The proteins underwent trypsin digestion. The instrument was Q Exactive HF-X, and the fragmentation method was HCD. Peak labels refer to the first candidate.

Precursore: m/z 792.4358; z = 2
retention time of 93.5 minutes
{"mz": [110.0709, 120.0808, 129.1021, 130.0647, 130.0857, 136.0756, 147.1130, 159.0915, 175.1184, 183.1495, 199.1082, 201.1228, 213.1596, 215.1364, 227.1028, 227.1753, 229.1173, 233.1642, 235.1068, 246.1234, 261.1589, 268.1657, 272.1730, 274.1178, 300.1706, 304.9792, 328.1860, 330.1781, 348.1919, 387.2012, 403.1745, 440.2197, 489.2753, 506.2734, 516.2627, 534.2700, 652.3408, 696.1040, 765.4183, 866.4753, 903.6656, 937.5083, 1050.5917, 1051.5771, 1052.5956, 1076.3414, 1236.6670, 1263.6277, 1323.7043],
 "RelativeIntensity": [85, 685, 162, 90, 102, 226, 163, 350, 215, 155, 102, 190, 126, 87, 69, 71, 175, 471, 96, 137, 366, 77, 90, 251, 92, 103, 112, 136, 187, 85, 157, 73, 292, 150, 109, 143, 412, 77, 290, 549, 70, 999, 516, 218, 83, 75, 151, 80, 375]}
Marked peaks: 175.1184 -> y1; 489.2753 -> y5; 652.3408 -> y6; 765.4183 -> y7; 866.4753 -> y8; 937.5083 -> y9; 1050.5917 -> y10; 1236.6670 -> y11; 1323.7043 -> y12; 261.1589 -> b2; 348.1919 -> b3; 534.2700 -> b4; 330.1781 -> b3-H2O; 516.2627 -> b4-H2O; 233.1642 -> a2; 506.2734 -> a4; 201.1228 -> int SL; 215.1364 -> int TI; 235.1068 -> int FS; 246.1234 -> int SW-CO; 272.1730 -> int WL-CO; 274.1178 -> int SW; 300.1706 -> int WL; 387.2012 -> int SWL; 120.0808 -> immonium F; 136.0756 -> immonium Y; 159.0915 -> immonium W
Proposed sequence: IFSWLATIYGGSLR
How sure: high
Mods: none
Backbone bonds with an ion: 9 of 13
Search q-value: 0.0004
Neutral mass: 1582.857 Da
Order not fixed by the main ion series: I1-F2, G10-L13